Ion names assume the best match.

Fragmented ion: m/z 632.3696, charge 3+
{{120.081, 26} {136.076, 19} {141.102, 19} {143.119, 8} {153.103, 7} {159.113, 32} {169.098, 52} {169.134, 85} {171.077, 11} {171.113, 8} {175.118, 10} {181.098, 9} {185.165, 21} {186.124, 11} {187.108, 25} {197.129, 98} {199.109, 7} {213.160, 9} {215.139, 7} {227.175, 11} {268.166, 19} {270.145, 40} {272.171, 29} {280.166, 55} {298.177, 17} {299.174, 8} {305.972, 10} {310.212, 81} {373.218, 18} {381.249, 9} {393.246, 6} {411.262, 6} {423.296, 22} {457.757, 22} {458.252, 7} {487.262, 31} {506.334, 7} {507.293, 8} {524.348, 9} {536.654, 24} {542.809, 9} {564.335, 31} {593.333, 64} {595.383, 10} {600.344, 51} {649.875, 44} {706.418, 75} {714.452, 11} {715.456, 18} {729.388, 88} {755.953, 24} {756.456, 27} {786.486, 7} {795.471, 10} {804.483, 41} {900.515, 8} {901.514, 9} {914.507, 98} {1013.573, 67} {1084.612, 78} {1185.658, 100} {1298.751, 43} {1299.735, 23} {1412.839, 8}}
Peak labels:
y1	175.118
y2	272.171
y3	373.218
y4	487.262
y5	600.344
y6	729.388
y7	914.507
y7^2+	457.757
y8	1013.573
y8^2+	507.293
y9	1084.612
y9^2+	542.809
y10	1185.658
y10^2+	593.333
y11	1298.751
y11^2+	649.875
y12^2+	706.418
y13^2+	755.953
y14^2+	804.483
y14^3+	536.654
b2	187.108
y14-H2O^2+	795.471
b2-H2O	169.098
b3-H2O	270.145
a2	159.113
internal-AV-CO	143.119
internal-PV-CO	169.134
internal-AV	171.113
internal-TP-H2O	181.098
internal-VL-CO	185.165
internal-PV	197.129
internal-TP	199.109
internal-VL	213.160
internal-LT	215.139
internal-LL	227.175
internal-TPV-H2O	280.166
internal-TPV	298.177
internal-PVL	310.212
internal-TPVL	411.262
internal-PVLL	423.296
internal-PVLLT	524.348
internal-PVLLTA	595.383
y13^2+ 13C	756.456
Leading candidate: VSTPVLLTAVK[+57.0215]ELNTPR (prob. 0.90)
PTMs: carbamidomethylation on K11
Calculated monoisotopic mass: 1894.0888 Da
Error: -0.9 ppm
Explained intensity: 85%
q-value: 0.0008
Protein: Electron transfer flavoprotein small subunit (etfB1, Q188I4)
Position in protein: 170-186
Species: Clostridioides difficile
Residues whose order the peaks leave open: V1-S2

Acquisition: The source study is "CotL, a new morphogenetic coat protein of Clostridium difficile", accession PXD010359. Organism of origin: Clostridioides difficile 630. Experimental condition: strain: 630; material: spores; extract: total spore proteins, urea 8 M. Proteolysis: trypsin. Run on Q Exactive HF, fragmented with HCD.